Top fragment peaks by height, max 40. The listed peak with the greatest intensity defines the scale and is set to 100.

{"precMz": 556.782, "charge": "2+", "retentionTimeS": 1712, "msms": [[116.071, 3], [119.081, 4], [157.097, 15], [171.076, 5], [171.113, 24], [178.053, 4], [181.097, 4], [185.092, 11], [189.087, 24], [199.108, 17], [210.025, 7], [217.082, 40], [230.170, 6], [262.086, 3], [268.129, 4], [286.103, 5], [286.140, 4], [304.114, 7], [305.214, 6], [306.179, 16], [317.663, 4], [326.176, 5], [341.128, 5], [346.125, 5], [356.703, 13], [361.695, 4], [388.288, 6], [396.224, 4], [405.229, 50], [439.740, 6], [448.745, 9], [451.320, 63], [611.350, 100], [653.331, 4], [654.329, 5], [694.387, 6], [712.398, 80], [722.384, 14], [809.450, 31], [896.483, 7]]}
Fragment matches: 451.320 y1 +K[TMTpro] | 611.350 y2 +C[Carbamidomethyl] | 712.398 y3 +T | 809.450 y4 +P | 405.229 y4^2 | 896.483 y5 +S | 448.745 y5^2 | 217.082 b2 +SE | 304.114 b3 +S | 694.387 y3-H2O | 396.224 y4-H2O^2 | 439.740 y5-H2O^2 | 286.103 b3-H2O | 189.087 a2 | 157.097 internal SP-CO | 171.113 internal PT-CO | 181.097 internal PT-H2O | 185.092 internal SP | 199.108 internal PT | 262.086 internal TC[Carbamidomethyl] | 268.129 internal SPT-H2O | 286.140 internal SPT | 305.214 tag ion
Peptide candidates:
1) SESPTC[Carbamidomethyl]K[TMTpro], 98%
Share of listed intensity explained: 83%
Cleavages seen: 5 of 6
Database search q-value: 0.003
Taxon: Mus musculus
Observed mass: 1111.549 Da

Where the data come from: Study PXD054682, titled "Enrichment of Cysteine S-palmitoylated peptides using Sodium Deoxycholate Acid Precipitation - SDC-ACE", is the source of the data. The study covers Acyrthosiphon pisum and Mus musculus. The proteins had been digested by trypsin. Ions fragmented via HCD.